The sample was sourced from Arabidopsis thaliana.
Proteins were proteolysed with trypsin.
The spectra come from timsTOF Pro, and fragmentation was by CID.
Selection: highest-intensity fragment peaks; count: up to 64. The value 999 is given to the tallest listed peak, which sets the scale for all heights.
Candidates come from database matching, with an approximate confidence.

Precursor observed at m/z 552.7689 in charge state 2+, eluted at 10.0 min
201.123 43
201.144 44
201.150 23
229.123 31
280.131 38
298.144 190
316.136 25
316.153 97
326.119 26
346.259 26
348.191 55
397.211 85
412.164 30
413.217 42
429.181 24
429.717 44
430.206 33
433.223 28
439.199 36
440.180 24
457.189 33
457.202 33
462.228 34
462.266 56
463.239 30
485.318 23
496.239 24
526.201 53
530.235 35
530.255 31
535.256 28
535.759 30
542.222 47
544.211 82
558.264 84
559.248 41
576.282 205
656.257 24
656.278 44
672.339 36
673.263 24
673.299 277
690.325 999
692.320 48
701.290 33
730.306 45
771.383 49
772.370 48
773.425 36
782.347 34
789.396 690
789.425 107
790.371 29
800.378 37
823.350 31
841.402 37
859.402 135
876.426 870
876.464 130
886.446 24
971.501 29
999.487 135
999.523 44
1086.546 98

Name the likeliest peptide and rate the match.
DLSVNNNNSK [confident, 99%]

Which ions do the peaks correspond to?
y3 348.191, y4 462.228, y5 576.282, y6 690.325, y7 789.396, y8 876.426, b2 229.123, b3 316.153, y5-H2O 558.264, y5-NH3 559.248, y5-NH3^2 280.131, y6-NH3 673.299, y7-H2O 771.383, y7-NH3 772.370, y8-NH3 859.402, y8-H2O^2 429.717, y8-NH3^2 430.206, y9-H2O 971.501, b3-H2O 298.144, b4-H2O 397.211, a2 201.123

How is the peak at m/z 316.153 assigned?
Ion: b3. m/z: 316.153. Corresponds to the first 3 residues (DLS), charge 1+.

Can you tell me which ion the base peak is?
m/z 690.325 is labelled y6, which refers to the last 6 residues (NNNNSK), charge 1+.

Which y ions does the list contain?
y3, y4, y5, y6, y7 and y8.